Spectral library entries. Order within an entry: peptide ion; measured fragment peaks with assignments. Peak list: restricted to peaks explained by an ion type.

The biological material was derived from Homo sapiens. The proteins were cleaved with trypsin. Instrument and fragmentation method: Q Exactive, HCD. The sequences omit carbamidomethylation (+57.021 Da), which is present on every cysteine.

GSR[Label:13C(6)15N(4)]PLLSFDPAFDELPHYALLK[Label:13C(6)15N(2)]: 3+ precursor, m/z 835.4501
102.0552 10 imm. E
110.0714 33 imm. H
120.0808 100 imm. F
136.0754 50 imm. Y
137.1162 20 y1-H2O
141.1020 15 internal PA-CO
155.1270 23 y1
169.0967 21 internal PA
185.1282 10 internal AL
199.1800 19 internal LL-CO
201.1229 10 internal LS
213.0860 8 internal DP
227.1747 10 internal LL
235.1178 16 internal PH
245.0755 9 internal DE
263.1020 18 internal FD
268.2101 10 y2
311.1692 13 b3
350.1346 9 internal SFD
392.1426 7 internal FDE
425.2562 14 y7^2+
431.1914 18 internal FDPA
452.3302 8 y4
469.2166 9 internal PHYA
582.3015 16 internal PHYAL
615.3941 12 y5
634.3912 20 b6
695.3856 15 internal PHYALL
721.4241 14 b7
752.4544 10 y6
849.5057 50 y7
868.4907 10 b8
962.5949 8 y8
983.5162 92 b9
1151.6064 20 b11
1206.6555 13 y10
1353.7203 10 y11
Estimated confidence: near certain

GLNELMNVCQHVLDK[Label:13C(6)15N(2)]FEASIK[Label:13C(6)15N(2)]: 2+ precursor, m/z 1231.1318
104.0528 14 imm. M
143.1183 46 a2
155.1271 22 y1
171.1125 24 b2
226.0828 15 internal NE-H2O
228.1335 15 internal LN
244.0928 100 internal NE
268.2114 17 y2
285.1560 62 b3
355.2424 58 y3
357.1770 66 internal LNE
397.1722 18 b4-NH3
414.1980 99 b4
426.2804 75 y4
499.2853 17 a5
510.2599 17 b5-NH3
527.2815 58 b5
555.3228 29 y5
702.3855 24 y6
755.3274 21 b7-NH3
838.4971 94 y7
854.4117 24 b8-NH3
871.4232 18 b8
953.5198 26 y8
1066.6008 64 y9
1146.0677 19 y19^2+
1222.6064 44 prec-NH3^2+
1296.5867 19 b11
1302.7249 27 y11
1590.8044 53 y13
Estimated confidence: near certain

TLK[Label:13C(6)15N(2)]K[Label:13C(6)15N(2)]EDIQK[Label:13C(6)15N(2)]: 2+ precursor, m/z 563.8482
101.0716 9 imm. Q
137.1165 100 y1-H2O
155.1272 24 y1
187.1443 81 a2
215.1390 10 b2
242.1502 4 internal IQ
250.2005 2 internal LK[Label:13C(6)15N(2)]
265.1762 9 y2-H2O
266.1590 15 y2-NH3
273.2260 6 internal K[Label:13C(6)15N(2)]K[Label:13C(6)15N(2)]
283.1852 7 y2
381.1866 3 internal K[Label:13C(6)15N(2)]ED
396.2703 10 y3
456.7824 18 y7^2+
487.3578 2 b4
494.2688 4 y4-NH3
511.2982 7 y4
513.3255 6 y8^2+
517.2977 6 internal K[Label:13C(6)15N(2)]K[Label:13C(6)15N(2)]ED
554.8453 4 prec-H2O^2+
555.3363 3 prec-NH3^2+
598.3909 2 b5-H2O
616.3995 3 b5
622.3289 5 y5-H2O
623.3138 2 y5-NH3
640.3391 11 y5
713.4150 2 b6-H2O
731.4263 8 b6
758.4379 9 y6-H2O
759.4261 5 y6-NH3
776.4488 31 y6
844.5146 5 b7
894.5400 3 y7-H2O
895.5315 1 y7-NH3
912.5582 23 y7
972.5741 3 b8
Estimated confidence: near certain